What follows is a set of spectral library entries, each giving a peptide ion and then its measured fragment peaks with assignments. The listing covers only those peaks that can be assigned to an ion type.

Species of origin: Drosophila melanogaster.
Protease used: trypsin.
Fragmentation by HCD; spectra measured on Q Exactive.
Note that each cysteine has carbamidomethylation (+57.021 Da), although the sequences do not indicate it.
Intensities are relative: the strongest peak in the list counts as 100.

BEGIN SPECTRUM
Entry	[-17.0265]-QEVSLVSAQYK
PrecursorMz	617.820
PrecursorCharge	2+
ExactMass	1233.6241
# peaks
101.071: 32 imm Q;
102.055: 24 imm E;
129.102: 100 y1-H2O;
130.086: 30 y1-NH3;
136.075: 61 imm Y;
147.113: 45 y1;
287.134: 20 int(SAQ);
310.176: 44 y2;
312.153: 13 a3;
340.150: 14 b3;
409.171: 50 b4-H2O;
421.209: 19 y3-NH3;
427.181: 15 b4;
596.303: 34 y5;
695.365: 16 y6
END SPECTRUM
Confidence: 99%

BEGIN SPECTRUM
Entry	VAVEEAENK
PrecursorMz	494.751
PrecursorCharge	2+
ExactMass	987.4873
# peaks
102.055: 17 imm E;
129.102: 76 y1-H2O;
130.086: 10 y1-NH3;
143.118: 100 a2;
147.113: 23 y1;
171.112: 92 b2;
173.093: 8 int(EA-CO);
201.087: 19 int(EA);
201.123: 21 int(VE-CO);
229.118: 22 int(VE);
244.130: 14 y2-NH3;
259.092: 13 int(EE);
261.155: 61 y2;
312.119: 15 int(EEA-H2O);
315.129: 8 int(AEN);
330.127: 12 int(EEA);
372.186: 23 y3-H2O;
390.199: 11 y3;
429.198: 13 int(AVEE);
461.234: 25 y4;
590.278: 21 y5;
701.309: 8 y6-H2O;
719.316: 26 y6;
889.425: 17 y8
END SPECTRUM
Confidence: 99%

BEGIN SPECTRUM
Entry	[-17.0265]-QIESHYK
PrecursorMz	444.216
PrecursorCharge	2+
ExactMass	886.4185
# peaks
102.055: 32 imm E;
110.072: 51 imm H;
129.102: 47 y1-H2O;
130.087: 30 y1-NH3;
136.076: 24 imm Y;
147.113: 46 y1;
197.129: 100 a2;
310.176: 25 y2;
336.130: 34 int(ESH-H2O);
354.140: 18 int(ESH);
388.161: 15 int(SHY);
447.233: 11 y3;
534.267: 12 y4;
645.301: 9 y5-H2O;
663.313: 10 y5
END SPECTRUM
Confidence: 99%

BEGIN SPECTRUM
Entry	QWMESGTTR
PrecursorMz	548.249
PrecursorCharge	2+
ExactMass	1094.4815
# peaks
101.072: 28 a1;
104.053: 59 imm M;
158.093: 15 y1-NH3;
159.092: 20 imm W;
175.119: 57 y1;
233.096: 12 int(ME-CO);
259.141: 24 y2-NH3;
261.091: 14 int(ME);
287.150: 30 a2;
297.134: 41 b2-H2O;
298.120: 13 b2-NH3;
434.236: 24 y4;
521.269: 94 y5;
632.302: 27 y6-H2O;
650.311: 67 y6;
781.352: 100 y7
END SPECTRUM
Confidence: 99%